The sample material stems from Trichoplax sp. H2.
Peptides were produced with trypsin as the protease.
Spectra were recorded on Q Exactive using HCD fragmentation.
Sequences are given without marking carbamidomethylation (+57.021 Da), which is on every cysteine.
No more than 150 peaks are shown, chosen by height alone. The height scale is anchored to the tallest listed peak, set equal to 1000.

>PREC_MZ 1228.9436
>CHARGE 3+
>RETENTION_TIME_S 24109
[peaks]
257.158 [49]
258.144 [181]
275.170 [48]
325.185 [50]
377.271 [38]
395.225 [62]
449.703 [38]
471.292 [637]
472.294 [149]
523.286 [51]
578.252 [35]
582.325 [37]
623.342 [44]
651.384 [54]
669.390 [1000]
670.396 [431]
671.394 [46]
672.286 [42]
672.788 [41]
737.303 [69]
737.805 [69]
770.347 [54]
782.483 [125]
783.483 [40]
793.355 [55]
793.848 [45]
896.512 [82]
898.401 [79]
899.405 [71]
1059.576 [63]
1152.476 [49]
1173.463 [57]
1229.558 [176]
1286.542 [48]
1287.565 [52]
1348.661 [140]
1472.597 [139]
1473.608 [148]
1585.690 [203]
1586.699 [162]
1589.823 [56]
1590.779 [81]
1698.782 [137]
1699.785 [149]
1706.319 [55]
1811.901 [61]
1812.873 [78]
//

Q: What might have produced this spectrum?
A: HIEEFNQCDLGEIILGNIELCQYNIPTPVQK 0.99

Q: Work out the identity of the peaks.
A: 257.16 = y2-H2O; 258.14 = y2-NH3; 275.17 = y2; 325.19 = int. NIP; 395.23 = int. PTPV; 449.70 = b7(2+); 471.29 = y4; 472.29 = y4 isotope; 523.29 = int. PTPVQ; 651.38 = y6-H2O; 669.39 = y6; 670.40 = y6 isotope; 671.39 = y6 2nd isotope; 672.29 = b11(2+); 672.79 = b11(2+) isotope; 770.35 = b6; 782.48 = y7; 783.48 = y7 isotope; 793.36 = b13(2+); 896.51 = y8; 898.40 = b7; 899.41 = b7 isotope; 1059.58 = y9; 1173.46 = b9; 1286.54 = b10; 1472.60 = b12; 1473.61 = b12 isotope; 1585.69 = b13; 1586.70 = b13 isotope; 1589.82 = y13; 1698.78 = b14; 1699.79 = b14 isotope

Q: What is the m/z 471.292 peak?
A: m/z 471.292 is y4: the last 4 residues (PVQK), charge 1+.